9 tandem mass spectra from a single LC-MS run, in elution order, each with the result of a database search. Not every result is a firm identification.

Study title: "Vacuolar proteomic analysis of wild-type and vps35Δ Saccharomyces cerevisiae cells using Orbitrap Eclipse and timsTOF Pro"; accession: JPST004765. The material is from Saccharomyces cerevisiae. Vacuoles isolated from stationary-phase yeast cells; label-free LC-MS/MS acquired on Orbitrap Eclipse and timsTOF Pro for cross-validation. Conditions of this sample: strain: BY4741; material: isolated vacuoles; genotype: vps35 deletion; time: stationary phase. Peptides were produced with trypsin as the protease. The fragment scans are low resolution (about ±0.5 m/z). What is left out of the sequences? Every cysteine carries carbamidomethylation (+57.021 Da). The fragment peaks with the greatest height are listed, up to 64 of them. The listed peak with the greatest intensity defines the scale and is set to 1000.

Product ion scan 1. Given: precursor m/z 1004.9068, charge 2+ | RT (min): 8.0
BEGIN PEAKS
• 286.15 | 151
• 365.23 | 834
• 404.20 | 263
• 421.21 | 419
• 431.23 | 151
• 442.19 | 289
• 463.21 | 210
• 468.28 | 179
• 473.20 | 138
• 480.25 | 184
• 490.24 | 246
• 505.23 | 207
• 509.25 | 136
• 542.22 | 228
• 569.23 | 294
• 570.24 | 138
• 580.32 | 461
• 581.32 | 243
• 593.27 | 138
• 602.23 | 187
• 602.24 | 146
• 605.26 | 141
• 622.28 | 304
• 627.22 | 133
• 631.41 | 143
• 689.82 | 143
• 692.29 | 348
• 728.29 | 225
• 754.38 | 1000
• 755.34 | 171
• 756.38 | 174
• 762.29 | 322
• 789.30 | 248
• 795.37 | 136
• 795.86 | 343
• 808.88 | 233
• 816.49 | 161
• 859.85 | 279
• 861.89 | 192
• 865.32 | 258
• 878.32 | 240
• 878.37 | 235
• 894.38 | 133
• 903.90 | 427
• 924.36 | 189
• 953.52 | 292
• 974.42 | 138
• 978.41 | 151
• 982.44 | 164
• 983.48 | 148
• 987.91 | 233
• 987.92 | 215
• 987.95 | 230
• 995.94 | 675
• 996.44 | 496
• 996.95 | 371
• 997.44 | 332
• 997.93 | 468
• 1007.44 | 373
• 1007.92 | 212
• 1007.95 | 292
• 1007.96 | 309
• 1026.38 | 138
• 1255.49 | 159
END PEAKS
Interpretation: GFSESNSDSDTQSSNTSMK (weak, 45%); alternatively none of these (weak, 55%)
Ion assignments: {"y3": 365.23, "y5": 580.32, "y7": 754.38, "y9": 983.48, "y11^2": 593.27, "b4": 421.21, "b6": 622.28, "b10": 1026.38, "b12": 1255.49, "b5-H2O": 490.24, "b6-NH3": 605.26, "b7-NH3": 692.29, "b9-NH3": 894.38, "a5": 480.25, "parent-H2O^2": 995.94, "y7+i": 755.34}

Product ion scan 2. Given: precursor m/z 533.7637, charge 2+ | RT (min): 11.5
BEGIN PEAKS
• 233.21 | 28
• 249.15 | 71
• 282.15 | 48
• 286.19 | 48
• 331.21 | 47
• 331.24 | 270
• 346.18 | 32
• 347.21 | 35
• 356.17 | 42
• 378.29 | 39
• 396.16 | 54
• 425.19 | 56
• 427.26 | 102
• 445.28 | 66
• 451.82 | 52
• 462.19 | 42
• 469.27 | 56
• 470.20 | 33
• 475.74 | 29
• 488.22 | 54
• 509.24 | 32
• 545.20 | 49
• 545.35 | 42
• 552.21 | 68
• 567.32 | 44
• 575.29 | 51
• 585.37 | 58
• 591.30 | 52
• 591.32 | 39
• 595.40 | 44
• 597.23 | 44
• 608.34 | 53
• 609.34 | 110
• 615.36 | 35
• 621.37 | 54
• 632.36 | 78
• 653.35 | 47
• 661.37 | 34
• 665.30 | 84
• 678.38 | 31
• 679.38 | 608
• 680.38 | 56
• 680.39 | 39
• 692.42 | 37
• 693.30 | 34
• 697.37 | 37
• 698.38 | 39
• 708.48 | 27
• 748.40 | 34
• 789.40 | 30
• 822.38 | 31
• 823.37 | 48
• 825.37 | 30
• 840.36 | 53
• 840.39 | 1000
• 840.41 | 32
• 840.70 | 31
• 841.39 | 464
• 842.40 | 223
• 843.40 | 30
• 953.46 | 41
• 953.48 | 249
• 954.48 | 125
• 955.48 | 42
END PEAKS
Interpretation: ILCAYN(deam)SPK (moderate, 65%); alternatively none of these (very weak, 35%)
Ion assignments: {"y3": 331.24, "y5": 609.34, "y7": 840.39, "y8": 953.48, "b5": 621.37, "y5-H2O": 591.30, "y7-H2O": 822.38, "y8+i": 954.48}

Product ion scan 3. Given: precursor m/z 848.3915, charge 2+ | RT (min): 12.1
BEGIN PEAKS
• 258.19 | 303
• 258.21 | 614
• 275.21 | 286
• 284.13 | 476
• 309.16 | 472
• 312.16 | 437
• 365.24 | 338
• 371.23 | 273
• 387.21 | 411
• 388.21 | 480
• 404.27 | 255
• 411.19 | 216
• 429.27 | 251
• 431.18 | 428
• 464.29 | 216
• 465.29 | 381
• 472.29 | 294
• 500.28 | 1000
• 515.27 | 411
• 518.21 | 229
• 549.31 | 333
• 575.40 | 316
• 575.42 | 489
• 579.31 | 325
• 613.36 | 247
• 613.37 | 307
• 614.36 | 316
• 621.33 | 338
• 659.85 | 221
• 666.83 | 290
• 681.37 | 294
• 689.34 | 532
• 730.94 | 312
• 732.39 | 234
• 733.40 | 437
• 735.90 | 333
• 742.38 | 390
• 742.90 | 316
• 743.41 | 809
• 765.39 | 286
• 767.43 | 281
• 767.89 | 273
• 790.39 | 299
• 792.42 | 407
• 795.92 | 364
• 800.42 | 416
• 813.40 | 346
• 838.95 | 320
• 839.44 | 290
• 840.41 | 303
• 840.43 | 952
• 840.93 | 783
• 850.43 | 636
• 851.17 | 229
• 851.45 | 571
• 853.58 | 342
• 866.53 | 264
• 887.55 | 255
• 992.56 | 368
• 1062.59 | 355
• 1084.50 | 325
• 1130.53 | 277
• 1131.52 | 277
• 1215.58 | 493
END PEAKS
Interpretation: RDDILESADDYQQK (moderate, 70%); alternatively none of these (very weak, 30%)
Ion assignments: {"y2": 275.21, "y5": 681.37, "b3": 387.21, "b4": 500.28, "b5": 613.37, "b6": 742.38, "b10": 1130.53, "a4": 472.29, "parent-H2O^2": 839.44}

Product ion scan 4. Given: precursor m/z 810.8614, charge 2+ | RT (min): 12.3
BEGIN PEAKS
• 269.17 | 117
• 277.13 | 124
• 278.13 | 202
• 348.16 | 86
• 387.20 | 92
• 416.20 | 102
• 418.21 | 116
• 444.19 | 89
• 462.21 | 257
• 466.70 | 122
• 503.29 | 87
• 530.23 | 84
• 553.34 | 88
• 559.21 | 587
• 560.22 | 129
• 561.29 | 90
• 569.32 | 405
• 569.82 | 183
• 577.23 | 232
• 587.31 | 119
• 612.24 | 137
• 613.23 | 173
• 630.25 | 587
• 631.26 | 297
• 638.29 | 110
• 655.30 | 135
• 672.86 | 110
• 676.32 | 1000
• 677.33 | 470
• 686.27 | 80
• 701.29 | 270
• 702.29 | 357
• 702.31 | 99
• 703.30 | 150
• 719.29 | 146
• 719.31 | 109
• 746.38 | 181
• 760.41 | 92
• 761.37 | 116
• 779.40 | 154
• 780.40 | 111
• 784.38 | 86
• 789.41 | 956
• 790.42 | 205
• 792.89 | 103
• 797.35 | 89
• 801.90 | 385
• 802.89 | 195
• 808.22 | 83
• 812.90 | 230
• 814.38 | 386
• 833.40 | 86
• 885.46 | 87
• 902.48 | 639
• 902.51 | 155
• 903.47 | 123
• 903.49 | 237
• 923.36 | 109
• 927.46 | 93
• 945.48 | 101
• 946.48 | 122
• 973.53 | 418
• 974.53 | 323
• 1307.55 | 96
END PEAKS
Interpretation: EM(ox)ANDAALLDEEQR (very strong, 99%)
Calculated mass: 1619.7097 Da
Share of listed intensity explained: 61%
Protein: Syntaxin PEP12 (PEP12, P32854)
Residues: 152-165
Ion assignments: {"y4": 561.29, "y5": 676.32, "y6": 789.41, "y7": 902.48, "y8": 973.53, "y12^2": 672.86, "y13^2": 746.38, "b2": 277.13, "b3": 348.16, "b4": 462.21, "b5": 577.23, "b7": 719.29, "b9": 945.48, "y7-NH3": 885.46, "b4-H2O": 444.19, "b5-H2O": 559.21, "b6-H2O": 630.25, "b7-H2O": 701.29, "b7-NH3": 702.29, "b8-H2O": 814.38, "b9-H2O": 927.46, "parent-H2O^2": 801.90, "y5+i": 677.33, "y6+i": 790.42, "y8+i": 974.53}

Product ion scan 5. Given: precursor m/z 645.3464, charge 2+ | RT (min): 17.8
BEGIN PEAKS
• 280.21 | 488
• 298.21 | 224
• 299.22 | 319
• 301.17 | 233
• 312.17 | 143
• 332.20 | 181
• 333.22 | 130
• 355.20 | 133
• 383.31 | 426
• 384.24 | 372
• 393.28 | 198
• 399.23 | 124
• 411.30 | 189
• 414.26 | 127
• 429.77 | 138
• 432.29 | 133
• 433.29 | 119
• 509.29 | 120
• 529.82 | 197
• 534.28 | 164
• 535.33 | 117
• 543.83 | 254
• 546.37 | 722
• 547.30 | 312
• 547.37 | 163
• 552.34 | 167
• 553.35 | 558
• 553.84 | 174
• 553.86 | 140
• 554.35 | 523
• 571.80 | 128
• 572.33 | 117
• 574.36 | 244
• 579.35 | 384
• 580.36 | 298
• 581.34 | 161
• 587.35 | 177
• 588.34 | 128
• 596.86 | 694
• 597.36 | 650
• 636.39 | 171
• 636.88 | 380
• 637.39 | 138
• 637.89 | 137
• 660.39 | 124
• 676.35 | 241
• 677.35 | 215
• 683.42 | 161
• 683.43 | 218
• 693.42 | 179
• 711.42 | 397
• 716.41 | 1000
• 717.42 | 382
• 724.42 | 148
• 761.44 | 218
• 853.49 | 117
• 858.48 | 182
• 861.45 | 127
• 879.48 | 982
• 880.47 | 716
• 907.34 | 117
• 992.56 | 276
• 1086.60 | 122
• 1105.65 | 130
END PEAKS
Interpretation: PSLLYHFVEGK (very strong, 99%)
Calculated mass: 1288.6816 Da
Share of listed intensity explained: 51%
Protein: FAS1 domain-containing protein YLR001C (YLR001C, Q07895)
Residues: 374-384
Ion assignments: {"y3": 333.22, "y4": 432.29, "y5": 579.35, "y6": 716.41, "y7": 879.48, "y8": 992.56, "y9": 1105.65, "y9^2": 553.35, "y10^2": 596.86, "b3": 298.21, "b4": 411.30, "b5": 574.36, "b6": 711.42, "b7": 858.48, "b9": 1086.60, "y4-H2O": 414.26, "y7-H2O": 861.45, "b3-H2O": 280.21, "b4-H2O": 393.28, "b6-H2O": 693.42, "a4": 383.31, "a6": 683.43, "parent-H2O^2": 636.39, "y6+i": 717.42, "y7+i": 880.47}

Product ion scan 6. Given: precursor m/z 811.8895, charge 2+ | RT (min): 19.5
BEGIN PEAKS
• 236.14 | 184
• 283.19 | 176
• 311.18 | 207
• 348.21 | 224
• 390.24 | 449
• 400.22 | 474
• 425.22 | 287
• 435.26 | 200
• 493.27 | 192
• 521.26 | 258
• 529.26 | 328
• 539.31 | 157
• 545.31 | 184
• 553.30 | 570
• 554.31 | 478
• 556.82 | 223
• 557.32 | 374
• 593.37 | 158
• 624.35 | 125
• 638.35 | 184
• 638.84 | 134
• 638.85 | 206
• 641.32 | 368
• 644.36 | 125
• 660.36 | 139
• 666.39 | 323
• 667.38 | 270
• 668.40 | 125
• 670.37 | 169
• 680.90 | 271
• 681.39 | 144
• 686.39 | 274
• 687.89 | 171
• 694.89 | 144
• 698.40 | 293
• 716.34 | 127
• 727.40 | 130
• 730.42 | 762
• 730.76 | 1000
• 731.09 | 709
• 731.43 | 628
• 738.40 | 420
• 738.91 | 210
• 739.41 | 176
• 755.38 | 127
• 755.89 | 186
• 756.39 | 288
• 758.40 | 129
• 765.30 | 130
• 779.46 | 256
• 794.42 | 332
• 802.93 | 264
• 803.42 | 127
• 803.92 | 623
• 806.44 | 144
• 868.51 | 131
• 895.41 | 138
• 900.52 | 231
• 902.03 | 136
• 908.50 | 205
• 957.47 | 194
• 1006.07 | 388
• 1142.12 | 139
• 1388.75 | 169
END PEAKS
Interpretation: LN(deam)GNEWELLYENK (moderate, 75%); alternatively LNGN(deam)EWELLYENK (very weak, 20%)
Positional isomers that this scan does not fully resolve.
Protein: Vacuolar protein sorting-associated protein 16 (VPS16, Q03308)
Residues: 134-146
Ion assignments (best match): {"y3": 390.24, "y4": 553.30, "y5": 666.39, "y6": 779.46, "y7": 908.50, "y12^2": 755.38, "b4": 400.22, "b5": 529.26, "b8": 957.47, "parent-H2O^2": 802.93}

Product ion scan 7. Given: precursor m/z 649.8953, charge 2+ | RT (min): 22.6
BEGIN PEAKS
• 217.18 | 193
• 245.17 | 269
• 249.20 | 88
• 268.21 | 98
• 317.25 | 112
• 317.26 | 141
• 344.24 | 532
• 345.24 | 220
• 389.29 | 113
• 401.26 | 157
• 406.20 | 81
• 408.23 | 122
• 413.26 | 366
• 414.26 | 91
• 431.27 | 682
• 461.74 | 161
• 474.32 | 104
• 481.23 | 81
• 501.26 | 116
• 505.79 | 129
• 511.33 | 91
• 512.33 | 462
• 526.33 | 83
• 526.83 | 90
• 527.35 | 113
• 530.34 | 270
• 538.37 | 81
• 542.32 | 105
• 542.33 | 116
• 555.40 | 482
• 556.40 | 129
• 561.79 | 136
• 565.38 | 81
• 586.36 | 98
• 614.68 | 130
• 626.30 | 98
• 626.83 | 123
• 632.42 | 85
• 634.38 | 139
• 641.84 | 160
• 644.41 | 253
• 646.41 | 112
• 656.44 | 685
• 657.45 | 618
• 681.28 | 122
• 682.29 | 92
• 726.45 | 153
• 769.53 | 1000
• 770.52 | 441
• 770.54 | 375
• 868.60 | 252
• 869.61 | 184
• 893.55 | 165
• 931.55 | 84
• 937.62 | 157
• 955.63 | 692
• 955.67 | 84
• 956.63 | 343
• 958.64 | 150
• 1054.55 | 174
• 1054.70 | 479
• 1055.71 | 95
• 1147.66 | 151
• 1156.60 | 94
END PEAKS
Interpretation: PFVSVITGPLIR (very strong, 99%)
Calculated mass: 1297.7758 Da
Share of listed intensity explained: 55%
Protein: eIF-2-alpha kinase activator GCN1 (GCN1, P33892)
Residues: 2248-2259
Ion assignments: {"y3": 401.26, "y5": 555.40, "y6": 656.44, "y7": 769.53, "y8": 868.60, "y9": 955.63, "y10": 1054.70, "b2": 245.17, "b3": 344.24, "b4": 431.27, "b5": 530.34, "y5-NH3": 538.37, "y9-H2O": 937.62, "b4-H2O": 413.26, "b5-H2O": 512.33, "b7-H2O": 726.45, "a2": 217.18, "b4-H2O+i": 414.26, "y5+i": 556.40, "y7+i": 770.52, "y10+i": 1055.71}

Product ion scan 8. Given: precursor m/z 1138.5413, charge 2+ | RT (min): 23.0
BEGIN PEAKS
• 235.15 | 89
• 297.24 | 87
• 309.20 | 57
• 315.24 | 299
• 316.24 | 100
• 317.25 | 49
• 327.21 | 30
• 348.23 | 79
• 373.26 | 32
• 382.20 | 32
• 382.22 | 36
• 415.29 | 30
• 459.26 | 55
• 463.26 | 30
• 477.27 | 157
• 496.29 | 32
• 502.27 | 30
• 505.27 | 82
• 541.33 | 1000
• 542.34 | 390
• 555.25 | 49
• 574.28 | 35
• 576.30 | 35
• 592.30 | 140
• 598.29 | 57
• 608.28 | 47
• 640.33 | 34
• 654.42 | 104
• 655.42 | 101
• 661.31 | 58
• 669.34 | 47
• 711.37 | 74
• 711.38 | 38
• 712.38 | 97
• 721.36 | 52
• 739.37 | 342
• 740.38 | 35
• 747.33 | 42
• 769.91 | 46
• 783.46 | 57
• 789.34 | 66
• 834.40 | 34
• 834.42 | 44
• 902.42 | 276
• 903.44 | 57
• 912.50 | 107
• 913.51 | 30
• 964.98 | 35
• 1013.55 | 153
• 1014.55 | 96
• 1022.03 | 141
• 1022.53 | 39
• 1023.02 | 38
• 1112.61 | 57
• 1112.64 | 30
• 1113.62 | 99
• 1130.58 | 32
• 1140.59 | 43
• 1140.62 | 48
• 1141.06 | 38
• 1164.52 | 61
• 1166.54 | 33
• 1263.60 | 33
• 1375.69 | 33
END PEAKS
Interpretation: AYLEDFYN(deam)FVTEEIPEPAK (moderate, 65%); alternatively AYLEDFYNFVTEEIPEPAK via the M+1 peak (very weak, 20%); alternatively none of these (very weak, 15%)
A deamidated peptide is hard to tell from a heavier isotope of the unmodified one.
Protein: V-type proton ATPase subunit d (VMA6, P32366)
Residues: 187-205
Ion assignments (best match): {"y3": 315.24, "y5": 541.33, "y6": 654.42, "y7": 783.46, "y8": 912.50, "y9": 1013.55, "y10": 1112.61, "y16^2": 964.98, "b2": 235.15, "b3": 348.23, "b4": 477.27, "b5": 592.30, "b6": 739.37, "b7": 902.42, "b9": 1164.52, "b10": 1263.60, "y3-H2O": 297.24, "b4-H2O": 459.26, "b5-H2O": 574.28, "b6-H2O": 721.36, "a6": 711.37, "y5+i": 542.34, "b6+i": 740.38, "b7+i": 903.44, "y8+i": 913.51, "y9+i": 1014.55}

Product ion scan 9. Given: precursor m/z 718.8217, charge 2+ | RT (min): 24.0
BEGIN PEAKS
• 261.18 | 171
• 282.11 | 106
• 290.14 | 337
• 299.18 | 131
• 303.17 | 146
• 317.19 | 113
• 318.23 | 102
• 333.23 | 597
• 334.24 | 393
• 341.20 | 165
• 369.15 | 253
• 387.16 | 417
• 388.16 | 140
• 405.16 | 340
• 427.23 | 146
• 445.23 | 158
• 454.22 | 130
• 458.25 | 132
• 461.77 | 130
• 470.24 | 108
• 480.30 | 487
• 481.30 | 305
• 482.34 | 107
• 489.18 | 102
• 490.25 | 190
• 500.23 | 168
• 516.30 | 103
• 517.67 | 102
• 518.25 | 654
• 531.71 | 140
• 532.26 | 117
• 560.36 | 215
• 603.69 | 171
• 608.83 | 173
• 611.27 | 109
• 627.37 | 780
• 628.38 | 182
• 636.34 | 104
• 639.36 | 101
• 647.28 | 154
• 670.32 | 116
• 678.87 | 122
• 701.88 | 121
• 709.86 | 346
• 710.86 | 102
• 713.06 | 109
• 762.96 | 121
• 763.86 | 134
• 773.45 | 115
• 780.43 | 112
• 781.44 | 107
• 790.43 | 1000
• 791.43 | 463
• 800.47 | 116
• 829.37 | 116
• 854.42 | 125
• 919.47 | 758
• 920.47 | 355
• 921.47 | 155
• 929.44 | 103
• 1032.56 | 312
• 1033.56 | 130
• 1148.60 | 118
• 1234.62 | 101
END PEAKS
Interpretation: DSSDLEYFFWK (very strong, 99%)
Calculated mass: 1435.6296 Da
Share of listed intensity explained: 58%
Protein: Pheromone-processing carboxypeptidase KEX1 (KEX1, P09620)
Residues: 67-77
Ion assignments: {"y2": 333.23, "y3": 480.30, "y4": 627.37, "y5": 790.43, "y6": 919.47, "y7": 1032.56, "y9": 1234.62, "b3": 290.14, "b4": 405.16, "b5": 518.25, "b6": 647.28, "y5-NH3": 773.45, "b4-H2O": 387.16, "b5-H2O": 500.23, "a5": 490.25, "a8": 929.44, "parent-H2O^2": 709.86, "b4-H2O+i": 388.16, "y4+i": 628.38, "y5+i": 791.43, "y6+i": 920.47, "y7+i": 1033.56}